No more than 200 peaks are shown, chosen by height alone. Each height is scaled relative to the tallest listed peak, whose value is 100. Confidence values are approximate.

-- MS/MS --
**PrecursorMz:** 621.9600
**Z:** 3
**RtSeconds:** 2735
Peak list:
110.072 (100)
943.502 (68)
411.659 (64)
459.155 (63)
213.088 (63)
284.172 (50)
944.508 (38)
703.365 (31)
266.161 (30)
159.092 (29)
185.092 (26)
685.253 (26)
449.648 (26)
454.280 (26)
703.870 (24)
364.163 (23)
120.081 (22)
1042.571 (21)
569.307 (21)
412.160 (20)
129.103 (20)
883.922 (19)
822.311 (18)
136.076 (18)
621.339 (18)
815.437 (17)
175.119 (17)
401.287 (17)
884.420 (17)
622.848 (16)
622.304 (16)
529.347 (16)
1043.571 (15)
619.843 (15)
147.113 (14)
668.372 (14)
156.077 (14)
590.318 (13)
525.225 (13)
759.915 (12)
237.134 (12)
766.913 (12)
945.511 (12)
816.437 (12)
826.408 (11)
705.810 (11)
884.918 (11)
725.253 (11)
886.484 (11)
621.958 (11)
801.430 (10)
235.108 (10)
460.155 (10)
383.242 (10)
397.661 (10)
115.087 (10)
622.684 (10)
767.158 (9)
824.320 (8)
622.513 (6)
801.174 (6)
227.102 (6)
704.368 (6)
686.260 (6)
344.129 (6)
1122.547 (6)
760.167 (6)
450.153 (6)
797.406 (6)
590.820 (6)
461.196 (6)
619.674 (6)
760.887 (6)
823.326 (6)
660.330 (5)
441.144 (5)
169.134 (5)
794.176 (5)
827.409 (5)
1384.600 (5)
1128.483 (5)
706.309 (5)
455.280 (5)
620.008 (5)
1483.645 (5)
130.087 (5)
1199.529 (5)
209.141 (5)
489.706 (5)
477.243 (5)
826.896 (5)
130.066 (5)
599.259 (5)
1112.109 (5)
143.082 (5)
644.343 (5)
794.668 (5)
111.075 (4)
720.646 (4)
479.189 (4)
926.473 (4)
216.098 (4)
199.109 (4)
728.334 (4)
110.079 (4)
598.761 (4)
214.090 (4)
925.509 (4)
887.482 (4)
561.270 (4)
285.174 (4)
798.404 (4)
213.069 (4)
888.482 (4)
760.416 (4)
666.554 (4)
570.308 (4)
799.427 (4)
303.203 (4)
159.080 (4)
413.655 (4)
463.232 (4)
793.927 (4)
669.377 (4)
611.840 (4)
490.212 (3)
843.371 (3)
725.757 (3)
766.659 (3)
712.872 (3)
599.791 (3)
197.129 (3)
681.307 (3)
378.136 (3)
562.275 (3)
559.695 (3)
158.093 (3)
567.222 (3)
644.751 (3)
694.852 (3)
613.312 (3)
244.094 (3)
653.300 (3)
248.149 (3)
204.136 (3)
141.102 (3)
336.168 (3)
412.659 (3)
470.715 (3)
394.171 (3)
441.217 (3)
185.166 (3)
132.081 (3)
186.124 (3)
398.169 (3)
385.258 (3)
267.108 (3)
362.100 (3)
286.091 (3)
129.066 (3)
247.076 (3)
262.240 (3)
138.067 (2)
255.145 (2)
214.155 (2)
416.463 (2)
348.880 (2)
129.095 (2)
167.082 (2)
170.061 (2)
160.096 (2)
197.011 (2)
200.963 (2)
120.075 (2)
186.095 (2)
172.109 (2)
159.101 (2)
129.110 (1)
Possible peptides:
1) PDMDPEHVGAFVDAVHK | very strong, 99%
Mods: none
Elemental formula: C82H122N22O26S
Calculated mass: 1862.8621 Da
Precursor error: -2.1 ppm
Share of listed intensity explained: 64%
Bonds covered: 15 of 16
From protein: Uroporphyrinogen decarboxylase (UROD, P06132)
Location: 343-359
Taxon: Homo sapiens
Observed mass: 1862.858 Da
Order not shown by the fragments: P5-E6
Marked peaks: 147.113 y1, 284.172 y2, 383.242 y3, 454.280 y4, 569.307 y5, 668.372 y6, 815.437 y7, 886.484 y8, 943.502 y9, 1042.571 y10, 590.318 y11++, 703.365 y13++, 760.887 y14++, 826.408 y15++, 883.922 y16++, 213.088 b2, 344.129 b3, 459.155 b4, 685.253 b6, 822.311 b7, 411.659 b7++, 461.196 b8++, 489.706 b9++, 525.225 b10++, 598.761 b11++, 705.810 b13++, 129.103 y1-H2O, 130.087 y1-NH3, 266.161 y2-H2O, 926.473 y9-NH3, 694.852 y13-NH3++, 441.144 b4-H2O, 185.092 a2, 129.066 int. GA, 199.109 int. PE-CO, 209.141 int. HV-CO, 227.102 int. PE, 237.134 int. HV, 247.076 int. DM, 267.108 int. EH, 362.100 int. DMD, 364.163 int. PEH, 463.232 int. PEHV, 479.189 int. DPEH, 110.072 imm H, 120.081 imm F, 111.075 imm H 13C, 186.095 a2 13C, 214.090 b2 13C, 285.174 y2 13C, 412.160 b7++ 13C, 412.659 b7++ 13C2, 455.280 y4 13C, 460.155 b4 13C, 570.308 y5 13C, 590.820 y11++ 13C, 599.259 b11++ 13C, 669.377 y6 13C, 686.260 b6 13C, 703.870 y13++ 13C, 704.368 y13++ 13C2, 706.309 b13++ 13C, 816.437 y7 13C, 884.420 y16++ 13C, 884.918 y16++ 13C2, 887.482 y8 13C, 888.482 y8 13C2, 944.508 y9 13C, 945.511 y9 13C2, 1043.571 y10 13C

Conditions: The sample was obtained from Homo sapiens. Frag. method: HCD.